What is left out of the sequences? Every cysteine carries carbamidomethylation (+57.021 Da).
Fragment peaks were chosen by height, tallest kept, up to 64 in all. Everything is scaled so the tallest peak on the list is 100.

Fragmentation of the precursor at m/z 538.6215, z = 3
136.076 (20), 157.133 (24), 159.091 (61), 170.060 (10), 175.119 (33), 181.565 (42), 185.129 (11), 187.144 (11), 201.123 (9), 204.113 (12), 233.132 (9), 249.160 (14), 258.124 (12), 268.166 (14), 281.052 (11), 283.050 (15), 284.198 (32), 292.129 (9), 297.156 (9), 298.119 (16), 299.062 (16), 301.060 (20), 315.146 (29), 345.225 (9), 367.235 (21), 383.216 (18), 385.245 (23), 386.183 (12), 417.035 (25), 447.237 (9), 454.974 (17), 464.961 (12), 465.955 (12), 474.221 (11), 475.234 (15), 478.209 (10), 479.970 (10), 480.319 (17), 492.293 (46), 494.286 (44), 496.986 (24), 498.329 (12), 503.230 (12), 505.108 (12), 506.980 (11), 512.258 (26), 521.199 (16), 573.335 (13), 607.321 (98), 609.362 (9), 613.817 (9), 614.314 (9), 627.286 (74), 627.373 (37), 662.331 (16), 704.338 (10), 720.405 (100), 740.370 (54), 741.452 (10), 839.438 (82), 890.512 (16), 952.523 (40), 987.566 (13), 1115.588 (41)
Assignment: LAWQYIVIDEAHR (99%)
Elemental formula: C75H112N20O20
Monoisotopic mass: 1612.8362 Da
Backbone bonds with an ion: 9 of 12
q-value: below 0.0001
Protein: ISWI chromatin-remodeling complex ATPase ISW2 (ISW2, Q08773)
Species: Saccharomyces cerevisiae
Peak identities: 136.076 imm(Y) | 157.133 a2 | 159.091 imm(W) | 175.119 y1 | 185.129 b2 | 383.216 y3 | 386.183 AWQ internal | 478.209 WQY internal | 512.258 y4 | 613.817 y10-NH3^2+ | 614.314 y10-NH3^2+ iso1 | 627.286 y5 | 662.331 b5 | 740.370 y6 | 839.438 y7 | 952.523 y8 | 987.566 b8 | 1115.588 y9

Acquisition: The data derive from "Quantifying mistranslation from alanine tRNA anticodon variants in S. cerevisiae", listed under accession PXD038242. The analysed material came from Saccharomyces cerevisiae. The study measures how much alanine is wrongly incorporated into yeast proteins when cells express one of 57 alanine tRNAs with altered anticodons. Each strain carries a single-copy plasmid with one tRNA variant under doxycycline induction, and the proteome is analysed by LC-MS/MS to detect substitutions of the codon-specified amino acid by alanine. Conditions of this sample: material: cells; medium: medium lacking leucine and uracil. Digestion protease: trypsin. Fragmentation: HCD; instrument: Orbitrap Eclipse.